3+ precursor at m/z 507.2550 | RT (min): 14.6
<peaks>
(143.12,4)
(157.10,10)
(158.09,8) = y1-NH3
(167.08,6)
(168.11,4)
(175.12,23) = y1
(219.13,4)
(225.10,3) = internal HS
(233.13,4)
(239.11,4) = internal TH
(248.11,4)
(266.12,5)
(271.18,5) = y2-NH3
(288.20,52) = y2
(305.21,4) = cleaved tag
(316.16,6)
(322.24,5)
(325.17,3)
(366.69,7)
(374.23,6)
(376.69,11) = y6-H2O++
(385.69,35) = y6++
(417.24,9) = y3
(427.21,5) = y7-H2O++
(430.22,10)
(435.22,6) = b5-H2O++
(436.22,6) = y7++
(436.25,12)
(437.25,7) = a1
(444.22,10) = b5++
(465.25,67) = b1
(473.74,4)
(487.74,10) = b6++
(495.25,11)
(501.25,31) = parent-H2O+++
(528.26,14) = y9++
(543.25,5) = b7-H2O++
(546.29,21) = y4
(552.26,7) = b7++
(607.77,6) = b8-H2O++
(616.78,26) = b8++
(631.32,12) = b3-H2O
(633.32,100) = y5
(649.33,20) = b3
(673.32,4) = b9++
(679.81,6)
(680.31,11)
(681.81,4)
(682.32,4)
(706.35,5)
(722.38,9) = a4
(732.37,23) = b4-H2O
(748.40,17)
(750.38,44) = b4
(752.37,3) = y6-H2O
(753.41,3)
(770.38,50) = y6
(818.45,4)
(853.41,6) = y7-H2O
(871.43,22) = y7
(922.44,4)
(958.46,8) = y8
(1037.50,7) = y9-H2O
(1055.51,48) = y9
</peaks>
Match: (tmtpro)-C(cam)PSTHSEELR - almost certain
Mods: a TMTpro tag on the N-terminus and carbamidomethylation on C1
Molecular formula: C56[13C]7H103N17[15N]2O22S
Calculated mass: 1518.7421 Da
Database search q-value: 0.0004
Source protein: Glutamate--cysteine ligase regulatory subunit (Gclm, O09172)
Residues the ladder does not order: none

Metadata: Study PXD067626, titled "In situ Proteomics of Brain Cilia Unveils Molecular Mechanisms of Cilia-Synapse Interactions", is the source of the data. Taxon: Mus musculus. Conditions of this sample: extract: streptavidin-enriched biotinylated proteins; fraction: fraction 2. The digestion used trypsin. Which fragmentation method? HCD.